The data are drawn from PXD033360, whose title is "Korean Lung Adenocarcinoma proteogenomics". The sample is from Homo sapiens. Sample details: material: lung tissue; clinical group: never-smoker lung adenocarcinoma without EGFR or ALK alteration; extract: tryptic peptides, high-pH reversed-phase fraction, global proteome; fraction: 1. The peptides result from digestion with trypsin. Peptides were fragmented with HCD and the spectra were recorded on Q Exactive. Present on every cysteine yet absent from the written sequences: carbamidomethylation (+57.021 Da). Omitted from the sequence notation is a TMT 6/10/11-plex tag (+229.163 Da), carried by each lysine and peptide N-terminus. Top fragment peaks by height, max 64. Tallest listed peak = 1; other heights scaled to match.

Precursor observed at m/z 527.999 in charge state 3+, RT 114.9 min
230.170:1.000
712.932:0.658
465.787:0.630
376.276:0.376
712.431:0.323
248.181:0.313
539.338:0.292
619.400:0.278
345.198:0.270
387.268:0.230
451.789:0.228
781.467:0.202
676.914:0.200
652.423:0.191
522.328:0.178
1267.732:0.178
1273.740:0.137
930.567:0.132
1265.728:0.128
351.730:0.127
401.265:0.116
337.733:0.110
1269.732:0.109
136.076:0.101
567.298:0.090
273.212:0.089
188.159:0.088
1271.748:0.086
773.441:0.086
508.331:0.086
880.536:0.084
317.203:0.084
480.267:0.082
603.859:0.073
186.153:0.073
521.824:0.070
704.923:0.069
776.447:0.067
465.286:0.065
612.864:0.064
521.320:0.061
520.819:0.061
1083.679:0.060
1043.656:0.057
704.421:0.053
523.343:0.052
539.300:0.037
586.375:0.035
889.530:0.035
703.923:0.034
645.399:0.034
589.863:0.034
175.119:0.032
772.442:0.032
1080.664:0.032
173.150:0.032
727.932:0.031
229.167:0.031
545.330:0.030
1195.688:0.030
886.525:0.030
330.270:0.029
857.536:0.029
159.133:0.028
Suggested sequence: DKVEIYK (almost certain, 99%)
Explained intensity: 49% | Source protein: Exosome complex component CSL4 (EXOSC1, Q9Y3B2) | Position in protein: 114-120 | Observed mass: 1580.975 Da | Residues whose order the peaks leave open: none
Peak labels: 136.076: imm(Y) | 230.170: whole tag | 317.203: a1 | 345.198: b1 | 351.730: b2²⁺ | 376.276: y1 | 401.265: b3²⁺ | 465.787: b4²⁺ | 522.328: b5²⁺ | 539.338: y2 | 586.375: internal KVE | 603.859: b6²⁺ | 619.400: y6²⁺ | 652.423: y3 | 781.467: y4 | 880.536: y5 | 930.567: b4 | 1043.656: b5